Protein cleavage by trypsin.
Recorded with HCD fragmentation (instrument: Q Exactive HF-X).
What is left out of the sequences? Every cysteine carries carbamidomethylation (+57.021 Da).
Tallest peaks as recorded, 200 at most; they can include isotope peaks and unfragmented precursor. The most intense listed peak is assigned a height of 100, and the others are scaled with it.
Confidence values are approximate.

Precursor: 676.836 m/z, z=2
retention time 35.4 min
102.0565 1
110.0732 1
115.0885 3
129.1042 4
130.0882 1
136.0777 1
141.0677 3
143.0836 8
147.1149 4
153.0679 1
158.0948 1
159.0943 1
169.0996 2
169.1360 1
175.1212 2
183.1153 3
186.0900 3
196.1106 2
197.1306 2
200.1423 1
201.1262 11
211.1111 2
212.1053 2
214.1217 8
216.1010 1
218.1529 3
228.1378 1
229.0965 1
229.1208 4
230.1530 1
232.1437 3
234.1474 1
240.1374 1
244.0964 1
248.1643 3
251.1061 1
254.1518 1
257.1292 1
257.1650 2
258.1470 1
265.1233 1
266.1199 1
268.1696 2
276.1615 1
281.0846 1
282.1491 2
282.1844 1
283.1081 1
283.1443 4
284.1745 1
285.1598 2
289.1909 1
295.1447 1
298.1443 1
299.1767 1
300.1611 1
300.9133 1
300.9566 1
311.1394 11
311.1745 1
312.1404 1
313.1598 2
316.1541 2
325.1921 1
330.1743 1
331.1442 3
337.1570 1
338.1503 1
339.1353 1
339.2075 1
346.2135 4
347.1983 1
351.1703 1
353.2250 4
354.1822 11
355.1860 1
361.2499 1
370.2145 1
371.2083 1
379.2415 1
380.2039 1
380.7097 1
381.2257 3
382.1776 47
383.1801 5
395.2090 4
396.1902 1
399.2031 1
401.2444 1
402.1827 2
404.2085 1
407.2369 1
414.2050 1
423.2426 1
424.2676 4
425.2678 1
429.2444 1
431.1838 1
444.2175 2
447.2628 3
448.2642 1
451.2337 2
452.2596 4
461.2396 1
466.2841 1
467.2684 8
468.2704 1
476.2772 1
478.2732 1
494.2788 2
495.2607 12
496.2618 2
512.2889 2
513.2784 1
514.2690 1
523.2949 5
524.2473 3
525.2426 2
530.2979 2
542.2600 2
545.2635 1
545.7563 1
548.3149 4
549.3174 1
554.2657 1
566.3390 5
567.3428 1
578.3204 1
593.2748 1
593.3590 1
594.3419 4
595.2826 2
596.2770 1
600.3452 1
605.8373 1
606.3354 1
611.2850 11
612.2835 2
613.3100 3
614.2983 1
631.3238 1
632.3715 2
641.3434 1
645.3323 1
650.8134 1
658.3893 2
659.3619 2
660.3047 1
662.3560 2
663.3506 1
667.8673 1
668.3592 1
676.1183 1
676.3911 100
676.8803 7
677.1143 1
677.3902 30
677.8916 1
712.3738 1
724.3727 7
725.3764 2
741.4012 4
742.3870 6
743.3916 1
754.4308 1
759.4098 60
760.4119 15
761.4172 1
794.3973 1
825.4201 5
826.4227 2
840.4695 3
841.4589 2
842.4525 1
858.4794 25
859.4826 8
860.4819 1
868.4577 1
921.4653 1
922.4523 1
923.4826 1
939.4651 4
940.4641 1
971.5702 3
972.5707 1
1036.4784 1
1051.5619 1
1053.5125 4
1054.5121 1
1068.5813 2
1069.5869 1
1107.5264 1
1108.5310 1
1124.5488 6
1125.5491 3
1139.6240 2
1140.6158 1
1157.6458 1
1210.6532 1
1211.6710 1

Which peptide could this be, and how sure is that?
EVANNTLSEYGR (99%)

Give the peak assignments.
102.0565	a1
136.0777	immonium Y
158.0948	y1-NH3
175.1212	y1
201.1262	a2
211.1111	b2-H2O
229.1208	b2
232.1437	y2
282.1491	b3-H2O
300.1611	b3
395.2090	y3
396.1902	b4-H2O
404.2085	y7-H2O++
414.2050	b4
554.2657	y10-NH3++
593.2748	y5-H2O
611.2850	y5
612.2835	y5 isotope
724.3727	y6
725.3764	y6 isotope
742.3870	b7
743.3916	b7 isotope
825.4201	y7
826.4227	y7 isotope
939.4651	y8
940.4641	y8 isotope
1036.4784	y9-NH3
1053.5125	y9
1054.5121	y9 isotope
1107.5264	y10-NH3
1108.5310	y10-NH3 isotope
1124.5488	y10
1125.5491	y10 isotope

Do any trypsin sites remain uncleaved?
The peptide contains none.

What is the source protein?
NAD(P)-dependent oxidoreductase (CNY62_07880, A0A1D2LES7, Brochothrix thermosphacta), residues 67 to 78.

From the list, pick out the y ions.
y1, y2, y3, y5, y6, y7, y8, y9 and y10.

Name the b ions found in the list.
b2, b3, b4 and b7.